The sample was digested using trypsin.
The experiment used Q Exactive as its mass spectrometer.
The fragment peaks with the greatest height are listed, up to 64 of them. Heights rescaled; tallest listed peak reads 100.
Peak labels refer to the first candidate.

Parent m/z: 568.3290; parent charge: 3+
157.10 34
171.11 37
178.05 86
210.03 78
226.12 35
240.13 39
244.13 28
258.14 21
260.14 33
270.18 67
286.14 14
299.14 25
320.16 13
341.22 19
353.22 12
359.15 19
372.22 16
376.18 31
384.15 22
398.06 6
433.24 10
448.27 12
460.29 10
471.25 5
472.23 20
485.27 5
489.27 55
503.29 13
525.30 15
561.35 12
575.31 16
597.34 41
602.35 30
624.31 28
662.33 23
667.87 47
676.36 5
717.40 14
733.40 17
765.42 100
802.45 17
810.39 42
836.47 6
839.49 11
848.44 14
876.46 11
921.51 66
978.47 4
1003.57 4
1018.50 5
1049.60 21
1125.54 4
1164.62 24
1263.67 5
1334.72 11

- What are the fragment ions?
  m/z 376.18: y3
m/z 489.27: y4
m/z 602.35: y5
m/z 765.42: y6
m/z 921.51: y8
m/z 1049.60: y9
m/z 525.30: y9^2
m/z 1164.62: y10
m/z 1263.67: y11
m/z 1334.72: y12
m/z 667.87: y12^2
m/z 717.40: y13^2
m/z 802.45: y15^2
m/z 157.10: b2
m/z 270.18: b3
m/z 839.49: b9
m/z 244.13: y2-H2O
m/z 359.15: y3-NH3
m/z 471.25: y4-H2O
m/z 472.23: y4-NH3
m/z 171.11: int GL
m/z 286.14: int AVD
m/z 320.16: int GVY
m/z 341.22: int ILN
m/z 433.24: int GVYI

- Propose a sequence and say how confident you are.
  VGLVAVDKGVYILNDK - 0.99

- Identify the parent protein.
  Complement C3 isoform X1 (LOC106564830, A0A1S3L7F1), residues 586 to 601.

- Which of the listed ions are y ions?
  y3, y4, y5, y6, y8, y9, y10, y11, y12, y13 and y15.